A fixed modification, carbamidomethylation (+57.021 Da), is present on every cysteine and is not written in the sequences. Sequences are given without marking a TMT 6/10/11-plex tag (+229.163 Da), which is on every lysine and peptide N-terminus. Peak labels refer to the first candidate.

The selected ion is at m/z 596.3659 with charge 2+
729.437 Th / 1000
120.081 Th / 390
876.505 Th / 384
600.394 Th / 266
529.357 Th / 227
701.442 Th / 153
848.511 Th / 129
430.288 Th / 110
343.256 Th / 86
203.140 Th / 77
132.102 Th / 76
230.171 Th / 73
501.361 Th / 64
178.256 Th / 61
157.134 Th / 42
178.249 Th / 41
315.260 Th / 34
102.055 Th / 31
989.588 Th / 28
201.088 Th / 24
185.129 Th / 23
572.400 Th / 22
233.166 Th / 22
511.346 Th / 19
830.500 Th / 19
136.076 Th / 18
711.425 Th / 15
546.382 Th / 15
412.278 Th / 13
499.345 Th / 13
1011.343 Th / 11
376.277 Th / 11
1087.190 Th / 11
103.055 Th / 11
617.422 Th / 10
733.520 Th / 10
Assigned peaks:
imm(E) 102.06
imm(F) 120.08
y1 132.10
y2-H2O 185.13
internal AE 201.09
y2 203.14
cleaved tag 230.17
a1 315.26
b1 343.26
b2-H2O 412.28
b2 430.29
a3 501.36
b3-H2O 511.35
b3 529.36
a4 572.40
b4 600.39
a5 701.44
b5-H2O 711.43
b5 729.44
a6 848.51
b6 876.51
b7 989.59
Peptide matches:
1. LSVAEFIAL (0.99)
Theoretical neutral mass: 1190.7114 Da
Precursor mass error: +4.9 ppm
Cleavages seen: 8 of 8
Source protein: Threonine--tRNA ligase (thrS, B8FZH0)
Organism: Desulfitobacterium hafniense
Neutral mass: 1190.717 Da
Specificity: one end was not made by the enzyme
Residues the ladder does not order: none

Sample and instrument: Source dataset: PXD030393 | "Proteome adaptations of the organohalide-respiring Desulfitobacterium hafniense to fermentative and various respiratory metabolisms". In terms of species, the sample is from Desulfitobacterium hafniense DCB-2. Sample details: strain: DCB-2; material: cells; extract: OFF-Gel peptide fraction; fraction: 01. Enzyme used for proteolysis: trypsin. Acquisition: HCD on Orbitrap Fusion Lumos.